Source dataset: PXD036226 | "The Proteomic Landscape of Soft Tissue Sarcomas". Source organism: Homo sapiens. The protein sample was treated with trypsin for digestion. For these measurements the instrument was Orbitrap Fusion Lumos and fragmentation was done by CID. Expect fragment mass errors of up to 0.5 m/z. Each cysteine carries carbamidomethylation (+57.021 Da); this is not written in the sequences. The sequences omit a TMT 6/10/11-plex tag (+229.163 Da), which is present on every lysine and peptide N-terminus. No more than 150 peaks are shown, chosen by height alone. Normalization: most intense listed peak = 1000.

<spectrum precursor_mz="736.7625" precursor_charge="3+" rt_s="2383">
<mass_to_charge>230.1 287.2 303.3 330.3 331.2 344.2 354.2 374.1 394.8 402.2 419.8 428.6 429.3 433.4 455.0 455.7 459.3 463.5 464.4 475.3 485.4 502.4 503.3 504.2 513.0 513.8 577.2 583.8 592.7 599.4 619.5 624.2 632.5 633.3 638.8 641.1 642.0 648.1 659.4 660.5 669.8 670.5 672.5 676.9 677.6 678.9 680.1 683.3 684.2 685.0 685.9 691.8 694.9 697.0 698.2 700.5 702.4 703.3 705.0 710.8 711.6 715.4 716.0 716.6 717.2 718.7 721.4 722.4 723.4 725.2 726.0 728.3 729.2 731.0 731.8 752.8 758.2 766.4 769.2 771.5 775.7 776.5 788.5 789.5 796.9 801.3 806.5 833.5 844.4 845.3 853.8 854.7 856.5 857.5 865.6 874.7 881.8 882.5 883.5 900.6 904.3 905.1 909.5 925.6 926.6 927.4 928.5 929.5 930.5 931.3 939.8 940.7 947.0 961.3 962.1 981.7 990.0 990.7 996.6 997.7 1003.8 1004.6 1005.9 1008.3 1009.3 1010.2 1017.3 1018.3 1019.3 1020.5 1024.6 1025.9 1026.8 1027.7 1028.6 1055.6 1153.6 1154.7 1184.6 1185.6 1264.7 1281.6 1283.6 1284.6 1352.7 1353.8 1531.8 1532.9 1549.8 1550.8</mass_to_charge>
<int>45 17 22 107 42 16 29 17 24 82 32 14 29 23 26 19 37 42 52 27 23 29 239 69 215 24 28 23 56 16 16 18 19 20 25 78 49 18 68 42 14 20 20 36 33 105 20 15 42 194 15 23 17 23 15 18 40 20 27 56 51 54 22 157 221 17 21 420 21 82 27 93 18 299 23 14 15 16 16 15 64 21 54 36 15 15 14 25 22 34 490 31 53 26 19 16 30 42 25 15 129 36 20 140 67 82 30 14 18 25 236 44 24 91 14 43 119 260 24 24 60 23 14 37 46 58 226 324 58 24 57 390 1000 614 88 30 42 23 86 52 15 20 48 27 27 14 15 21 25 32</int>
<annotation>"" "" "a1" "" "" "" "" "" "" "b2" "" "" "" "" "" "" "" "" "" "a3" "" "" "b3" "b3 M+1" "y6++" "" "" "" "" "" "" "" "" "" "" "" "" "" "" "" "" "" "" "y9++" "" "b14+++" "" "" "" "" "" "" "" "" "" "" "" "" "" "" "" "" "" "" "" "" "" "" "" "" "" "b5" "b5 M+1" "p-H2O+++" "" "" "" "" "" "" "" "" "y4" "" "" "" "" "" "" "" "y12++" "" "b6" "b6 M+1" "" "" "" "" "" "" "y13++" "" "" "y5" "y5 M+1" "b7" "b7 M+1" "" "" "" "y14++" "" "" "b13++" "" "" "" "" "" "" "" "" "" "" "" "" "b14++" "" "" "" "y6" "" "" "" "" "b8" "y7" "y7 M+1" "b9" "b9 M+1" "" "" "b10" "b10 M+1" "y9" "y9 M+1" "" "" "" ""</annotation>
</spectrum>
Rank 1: TATPQQAQEVHE(me)KLR - medium; else TATPQQAQEVHEKLR(me) - very low
Organism: Homo sapiens
Measured neutral mass: 2207.266 Da